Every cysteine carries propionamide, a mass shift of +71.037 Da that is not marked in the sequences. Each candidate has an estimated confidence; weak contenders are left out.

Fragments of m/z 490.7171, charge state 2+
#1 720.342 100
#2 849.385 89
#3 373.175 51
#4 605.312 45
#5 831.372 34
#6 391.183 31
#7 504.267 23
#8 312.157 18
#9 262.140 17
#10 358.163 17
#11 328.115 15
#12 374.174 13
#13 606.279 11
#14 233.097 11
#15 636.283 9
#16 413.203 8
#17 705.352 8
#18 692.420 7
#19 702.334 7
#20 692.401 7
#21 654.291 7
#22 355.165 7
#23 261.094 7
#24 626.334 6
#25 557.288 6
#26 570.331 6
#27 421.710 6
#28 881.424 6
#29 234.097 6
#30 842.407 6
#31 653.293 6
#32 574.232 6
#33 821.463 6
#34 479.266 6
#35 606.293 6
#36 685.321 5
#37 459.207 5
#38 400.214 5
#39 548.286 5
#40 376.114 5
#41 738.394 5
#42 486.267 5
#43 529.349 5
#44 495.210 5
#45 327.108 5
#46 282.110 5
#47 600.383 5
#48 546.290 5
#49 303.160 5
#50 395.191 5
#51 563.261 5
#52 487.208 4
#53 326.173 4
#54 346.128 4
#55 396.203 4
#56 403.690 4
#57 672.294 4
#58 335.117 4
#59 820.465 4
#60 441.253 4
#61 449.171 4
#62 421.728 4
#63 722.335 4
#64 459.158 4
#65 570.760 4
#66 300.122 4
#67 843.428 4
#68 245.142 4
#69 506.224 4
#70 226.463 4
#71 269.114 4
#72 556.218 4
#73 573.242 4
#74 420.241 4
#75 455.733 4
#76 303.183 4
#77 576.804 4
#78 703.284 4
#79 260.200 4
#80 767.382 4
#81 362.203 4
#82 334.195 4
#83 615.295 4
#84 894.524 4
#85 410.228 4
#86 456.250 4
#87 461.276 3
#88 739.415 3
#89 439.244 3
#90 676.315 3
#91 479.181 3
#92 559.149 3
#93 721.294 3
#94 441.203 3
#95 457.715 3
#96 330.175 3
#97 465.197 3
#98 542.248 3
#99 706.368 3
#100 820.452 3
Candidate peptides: {"MEDTIEDK": 0.99}
Modifications: none
Formula: C39H65N9O18S
Calculated mass: 979.4168 Da
Matched intensity: 54%
Cleavages seen: 6 of 7
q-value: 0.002
From protein: Syntaxin-binding protein 1 (STXBP1, P61764)
Protein's organism: Homo sapiens
Neutral mass: 979.420 Da
Termini: one end was not made by the enzyme
Residues whose order the peaks leave open: D7-K8
Ions assigned: 233.097 [a2], 261.094 [b2], 262.140 [y2], 303.160 [y5++], 328.115 [internal EDT-H2O], 346.128 [internal EDT], 358.163 [internal IED], 373.175 [y3-H2O], 376.114 [b3], 391.183 [y3], 459.158 [b4-H2O], 459.207 [internal EDTI], 504.267 [y4], 605.312 [y5], 702.334 [y6-H2O], 720.342 [y6], 831.372 [y7-H2O], 849.385 [y7]

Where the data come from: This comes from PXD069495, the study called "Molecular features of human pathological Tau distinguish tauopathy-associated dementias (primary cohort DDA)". The specimen is from Homo sapiens. The sample: material: cerebral cortex; clinical group: chronic traumatic encephalopathy; extract: sarkosyl-insoluble fraction. The protease here was trypsin. Measurements were performed with timsTOF Pro as the instrument.